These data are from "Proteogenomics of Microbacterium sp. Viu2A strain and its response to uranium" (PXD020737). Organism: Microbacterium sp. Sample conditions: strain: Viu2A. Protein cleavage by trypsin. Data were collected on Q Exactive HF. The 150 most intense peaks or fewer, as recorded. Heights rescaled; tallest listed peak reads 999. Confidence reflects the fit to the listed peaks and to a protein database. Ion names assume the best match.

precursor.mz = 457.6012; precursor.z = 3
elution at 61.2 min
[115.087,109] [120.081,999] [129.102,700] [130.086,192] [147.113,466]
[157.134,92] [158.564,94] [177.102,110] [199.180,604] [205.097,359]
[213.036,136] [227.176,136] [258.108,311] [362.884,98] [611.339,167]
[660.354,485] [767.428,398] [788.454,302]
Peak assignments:
ion	m/z
y1 +K	147.113
y6	660.354
y7 +K	788.454
b2 +IL	227.176
y1-H2O	129.102
y1-NH3	130.086
a2	199.180
internal AAD	258.108
Interpretation: ILAADVKGDDLLK (fairly confident, 90%)
Monoisotopic mass: 1369.7817 Da
Error: +0.1 ppm
Matched intensity: 56%
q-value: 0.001
Neutral mass: 1369.782 Da
Order not fixed by the main ion series: A3-V6, G8-L12